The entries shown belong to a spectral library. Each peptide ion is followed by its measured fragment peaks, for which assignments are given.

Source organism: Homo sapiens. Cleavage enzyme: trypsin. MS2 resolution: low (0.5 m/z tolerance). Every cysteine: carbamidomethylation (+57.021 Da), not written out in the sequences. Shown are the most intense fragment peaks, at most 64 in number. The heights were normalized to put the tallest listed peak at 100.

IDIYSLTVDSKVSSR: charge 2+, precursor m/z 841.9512
349.12 / 33.9 [y3+]
350.12 / 8.0 [y3+ M+1]
448.22 / 10.5 [y4+]
505.19 / 37.8 [b4+]
506.25 / 14.5 [b4+ M+1]
592.26 / 81.7 [b5+]
593.36 / 17.1 [b5+ M+1]
618.45 / 8.3 [b11++]
619.44 / 6.4
663.39 / 100.0 [y6+]
664.41 / 35.8 [y6+ M+1]
688.18 / 7.3
719.51 / 14.9
720.61 / 12.1
728.95 / 21.6
747.25 / 8.5
776.57 / 35.4 [y14-H2O++]
806.22 / 20.7
812.52 / 27.0
819.63 / 16.6
821.01 / 64.5
824.28 / 86.5
825.14 / 33.7
827.87 / 20.6
877.49 / 25.8 [y8+]
878.46 / 12.2 [y8+ M+1]
889.56 / 11.4
907.41 / 12.9
908.50 / 9.0
928.59 / 11.1
964.57 / 16.5
965.57 / 15.9
981.83 / 7.9
984.52 / 9.1
1002.61 / 19.3
1003.58 / 11.3
1020.54 / 20.3 [b9+]
1022.56 / 8.7
1055.75 / 9.4
1065.69 / 23.1
1066.59 / 11.0
1073.43 / 19.7
1074.62 / 9.4
1091.74 / 15.2
1092.66 / 14.4
1160.69 / 8.4
1161.66 / 10.2
1178.47 / 18.3 [y11+]
1179.97 / 9.7
1180.65 / 14.4
1181.68 / 16.9
1182.66 / 5.7
1217.70 / 7.9 [b11-H2O+]
1316.69 / 8.3 [b12-H2O+]
1317.71 / 7.9
1326.62 / 9.5
1334.79 / 22.9 [b12+]
1335.79 / 14.7 [b12+ M+1]
1336.68 / 9.4
1343.77 / 31.1
1344.71 / 28.1
1421.71 / 8.9 [b13+]
1456.71 / 7.6
1457.77 / 6.3
Estimated confidence: near certain